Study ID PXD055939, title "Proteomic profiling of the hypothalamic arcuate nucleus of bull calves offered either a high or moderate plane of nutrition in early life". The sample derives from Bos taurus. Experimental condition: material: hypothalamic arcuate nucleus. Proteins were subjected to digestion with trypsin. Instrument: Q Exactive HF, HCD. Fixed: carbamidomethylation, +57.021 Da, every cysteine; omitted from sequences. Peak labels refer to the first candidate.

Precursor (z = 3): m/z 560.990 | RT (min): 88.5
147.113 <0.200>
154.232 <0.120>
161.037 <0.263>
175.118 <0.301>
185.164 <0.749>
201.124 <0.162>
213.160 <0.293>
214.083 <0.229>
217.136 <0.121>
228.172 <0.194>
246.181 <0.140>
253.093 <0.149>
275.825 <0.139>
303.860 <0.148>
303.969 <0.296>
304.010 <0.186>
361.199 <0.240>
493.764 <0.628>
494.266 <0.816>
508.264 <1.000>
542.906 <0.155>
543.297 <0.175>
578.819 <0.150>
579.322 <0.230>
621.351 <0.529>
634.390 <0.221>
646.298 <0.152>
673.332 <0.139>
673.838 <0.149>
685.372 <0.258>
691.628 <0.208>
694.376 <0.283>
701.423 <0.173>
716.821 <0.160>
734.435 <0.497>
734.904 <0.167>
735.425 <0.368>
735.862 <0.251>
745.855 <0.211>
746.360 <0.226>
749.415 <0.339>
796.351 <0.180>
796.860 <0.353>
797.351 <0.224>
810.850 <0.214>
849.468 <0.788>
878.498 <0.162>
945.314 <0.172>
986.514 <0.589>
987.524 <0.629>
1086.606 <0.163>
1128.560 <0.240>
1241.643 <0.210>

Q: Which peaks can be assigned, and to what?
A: y1 +K at 147.113, y2 +V at 246.181, y5 +FQI at 634.390, y6 +D at 749.415, y9 +DYT at 1128.560, y10 +L at 1241.643, y11 2+ +K at 685.372, y12 2+ +V at 734.904, b2 +VI at 213.160, y2-H2O at 228.172, a2 at 185.164

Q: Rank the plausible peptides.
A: {"VIVKLDYTDFQIVK": "99%"}

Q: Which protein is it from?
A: Acylphosphatase-1 (ACYP1, P41500), residues 88 to 101.

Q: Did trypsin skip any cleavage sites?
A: Missed cleavage count: 1; located after K4.

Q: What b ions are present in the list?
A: b2.

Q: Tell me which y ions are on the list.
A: y1, y2, y5, y6, y9, y10, y11 and y12.